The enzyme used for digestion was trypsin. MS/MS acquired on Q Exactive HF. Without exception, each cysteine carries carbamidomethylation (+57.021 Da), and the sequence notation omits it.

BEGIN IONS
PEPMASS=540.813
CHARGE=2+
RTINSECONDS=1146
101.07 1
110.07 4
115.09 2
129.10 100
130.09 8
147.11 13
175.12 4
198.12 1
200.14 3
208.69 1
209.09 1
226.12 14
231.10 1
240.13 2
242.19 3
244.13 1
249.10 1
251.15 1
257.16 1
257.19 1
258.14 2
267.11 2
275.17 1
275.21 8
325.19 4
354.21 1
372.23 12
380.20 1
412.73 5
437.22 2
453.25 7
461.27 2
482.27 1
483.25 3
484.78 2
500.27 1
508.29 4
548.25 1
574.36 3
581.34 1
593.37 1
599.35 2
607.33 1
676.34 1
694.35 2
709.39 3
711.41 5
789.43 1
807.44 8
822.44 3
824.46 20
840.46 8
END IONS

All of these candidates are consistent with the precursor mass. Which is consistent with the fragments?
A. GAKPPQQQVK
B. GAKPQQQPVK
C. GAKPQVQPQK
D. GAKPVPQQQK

Choice C (GAKPQVQPQK).

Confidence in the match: high, 99%
Peak labels:
* 101.07 = a2
* 129.10 = y1-H2O
* 130.09 = y1-NH3
* 147.11 = y1
* 240.13 = b3-NH3
* 257.16 = b3
* 258.14 = y2-NH3
* 275.17 = y2
* 325.19 = int PQV
* 354.21 = b4
* 372.23 = y3
* 412.73 = y7^2
* 453.25 = int PQVQ
* 482.27 = b5
* 483.25 = y4-NH3
* 581.34 = b6
* 599.35 = y5
* 709.39 = b7
* 789.43 = b8-NH3
* 807.44 = y7-NH3
* 824.46 = y7